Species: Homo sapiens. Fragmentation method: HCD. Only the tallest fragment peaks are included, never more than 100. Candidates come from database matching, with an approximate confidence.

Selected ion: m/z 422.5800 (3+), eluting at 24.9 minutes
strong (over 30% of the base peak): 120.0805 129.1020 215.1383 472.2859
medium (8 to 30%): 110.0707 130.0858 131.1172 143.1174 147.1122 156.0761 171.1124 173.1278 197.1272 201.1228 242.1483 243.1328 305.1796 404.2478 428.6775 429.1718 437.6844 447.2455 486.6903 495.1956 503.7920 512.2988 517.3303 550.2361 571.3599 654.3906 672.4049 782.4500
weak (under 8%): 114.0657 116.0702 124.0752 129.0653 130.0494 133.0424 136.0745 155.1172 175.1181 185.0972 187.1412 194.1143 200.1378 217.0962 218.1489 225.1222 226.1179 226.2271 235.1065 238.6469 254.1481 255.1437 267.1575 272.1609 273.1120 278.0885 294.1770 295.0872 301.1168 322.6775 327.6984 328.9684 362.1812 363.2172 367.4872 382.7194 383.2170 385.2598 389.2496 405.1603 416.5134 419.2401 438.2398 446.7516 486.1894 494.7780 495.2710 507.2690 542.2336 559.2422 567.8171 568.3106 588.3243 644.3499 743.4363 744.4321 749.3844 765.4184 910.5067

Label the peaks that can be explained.
- y1 +K, 147.1122
- y2 +A, 218.1489
- y3 +S, 305.1796
- y4 +V, 404.2478
- y5 +L, 517.3303
- y6 +H, 654.3906
- y6 2+, 327.6984
- y7 +Q, 782.4500
- y8 +Q, 910.5067
- y9 2+ +L, 512.2988
- b2 +LE, 243.1328
- b6, 749.3844
- y1-H2O, 129.1020
- y1-NH3, 130.0858
- y2-H2O, 200.1378
- y2-NH3, 201.1228
- y4-NH3 2+, 194.1143
- y7-NH3, 765.4184
- y7-H2O 2+, 382.7194
- y7-NH3 2+, 383.2170
- y8-H2O 2+, 446.7516
- y8-NH3 2+, 447.2455
- y10-H2O 2+, 567.8171
- y10-NH3 2+, 568.3106
- b2-H2O, 225.1222
- a2, 215.1383
- int LQQH, 507.2690
- imm H, 110.0707

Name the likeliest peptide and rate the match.
LELQQHLVSAK (firm, 99%)

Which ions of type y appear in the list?
y1, y2, y3, y4, y5, y6, y7, y8 and y9.

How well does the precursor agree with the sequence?
theoretical_mz=422.5786; error=+3.3 ppm.

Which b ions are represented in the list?
b2 and b6.

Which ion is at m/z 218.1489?
The peak at m/z 218.1489 is assigned to y2, which represents the last 2 residues (AK), charge 1+.